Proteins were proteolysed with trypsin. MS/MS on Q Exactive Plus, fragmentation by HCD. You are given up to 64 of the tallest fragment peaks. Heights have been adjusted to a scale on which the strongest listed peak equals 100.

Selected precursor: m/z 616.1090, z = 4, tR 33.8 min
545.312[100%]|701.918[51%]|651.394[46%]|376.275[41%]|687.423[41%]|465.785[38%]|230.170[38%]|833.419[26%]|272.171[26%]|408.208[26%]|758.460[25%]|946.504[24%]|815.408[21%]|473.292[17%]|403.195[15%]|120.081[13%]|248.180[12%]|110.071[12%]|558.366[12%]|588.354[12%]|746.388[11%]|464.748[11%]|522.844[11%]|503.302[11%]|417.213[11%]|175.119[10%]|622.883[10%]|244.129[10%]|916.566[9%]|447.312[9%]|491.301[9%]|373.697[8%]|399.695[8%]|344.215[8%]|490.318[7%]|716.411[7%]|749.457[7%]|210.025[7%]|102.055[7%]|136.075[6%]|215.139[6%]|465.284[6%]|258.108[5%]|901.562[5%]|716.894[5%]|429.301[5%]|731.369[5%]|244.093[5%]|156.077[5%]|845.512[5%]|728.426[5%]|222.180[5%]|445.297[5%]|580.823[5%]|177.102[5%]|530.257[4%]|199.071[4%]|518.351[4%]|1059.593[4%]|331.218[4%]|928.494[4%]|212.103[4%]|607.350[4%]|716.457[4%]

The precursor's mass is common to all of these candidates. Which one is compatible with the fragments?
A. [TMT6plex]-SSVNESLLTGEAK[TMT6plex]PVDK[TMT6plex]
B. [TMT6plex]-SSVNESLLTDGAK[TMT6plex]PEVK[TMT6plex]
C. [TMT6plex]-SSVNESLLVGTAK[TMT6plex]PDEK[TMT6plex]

Answer: A
b and y ions matched: 15 for A, 9 for B and 8 for C.

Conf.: 99%
Identified fragments: 701.918 = y9 2+, 651.394 = y8 2+, 376.275 = y1, 687.423 = y4, 230.170 = tag ion, 833.419 = b6, 758.460 = y10 2+, 946.504 = b7, 815.408 = b6-H2O, 473.292 = y2-H2O, 558.366 = y6 2+, 746.388 = b5, 522.844 = y5 2+, 503.302 = b3, 622.883 = y7 2+, 491.301 = y2, 344.215 = y4 2+, 749.457 = y10-H2O 2+, 102.055 = imm(E), 215.139 = LT internal, 258.108 = GEA internal, 429.301 = AK[TMT6plex] internal, 244.093 = NE internal, 1059.593 = b8, 928.494 = b7-H2O